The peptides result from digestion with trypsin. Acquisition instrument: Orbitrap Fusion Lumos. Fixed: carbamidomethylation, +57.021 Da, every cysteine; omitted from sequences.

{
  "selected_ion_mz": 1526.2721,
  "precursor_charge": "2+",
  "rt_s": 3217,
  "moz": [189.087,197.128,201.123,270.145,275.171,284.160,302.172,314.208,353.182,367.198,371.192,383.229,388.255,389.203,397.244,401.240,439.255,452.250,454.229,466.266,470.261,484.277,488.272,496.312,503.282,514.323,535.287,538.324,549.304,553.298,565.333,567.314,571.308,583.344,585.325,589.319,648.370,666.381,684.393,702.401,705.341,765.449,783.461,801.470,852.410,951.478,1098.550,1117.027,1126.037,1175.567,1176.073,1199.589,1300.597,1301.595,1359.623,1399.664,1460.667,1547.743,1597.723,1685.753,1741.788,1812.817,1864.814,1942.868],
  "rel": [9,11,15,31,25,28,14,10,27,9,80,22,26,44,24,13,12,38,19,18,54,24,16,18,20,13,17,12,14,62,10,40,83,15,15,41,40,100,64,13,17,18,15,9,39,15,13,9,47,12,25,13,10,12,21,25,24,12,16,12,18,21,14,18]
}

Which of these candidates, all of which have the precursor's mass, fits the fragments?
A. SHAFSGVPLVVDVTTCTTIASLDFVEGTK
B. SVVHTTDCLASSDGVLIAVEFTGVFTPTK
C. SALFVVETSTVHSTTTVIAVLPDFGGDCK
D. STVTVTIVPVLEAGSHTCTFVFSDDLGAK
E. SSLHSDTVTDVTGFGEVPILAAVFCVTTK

Choice D (STVTVTIVPVLEAGSHTCTFVFSDDLGAK).

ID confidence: high
Ions assigned: b2 at 189.087 | internal-VP at 197.128 | y2-NH3 at 201.123 | b3-H2O at 270.145 | y3 at 275.171 | internal-TVT-H2O at 284.160 | internal-TVT at 302.172 | internal-VTI at 314.208 | b4-H2O at 371.192 | y4 at 388.255 | b4 at 389.203 | internal-TVTV at 401.240 | internal-PVLE at 439.255 | b5-H2O at 470.261 | b5 at 488.272 | y5 at 503.282 | internal-PVLEAG at 567.314 | b6-H2O at 571.308 | b6 at 589.319 | b7-H2O at 684.393 | b7 at 702.401 | y7 at 705.341 | b8-H2O at 783.461 | b8 at 801.470 | y8 at 852.410 | y9 at 951.478 | y10 at 1098.550 | y21-H2O^2 at 1117.027 | y21^2 at 1126.037 | y22^2 at 1175.567 | y22^2 M+1 at 1176.073 | y11 at 1199.589 | y12 at 1359.623 | y13 at 1460.667 | y14 at 1597.723 | y16 at 1741.788 | y17 at 1812.817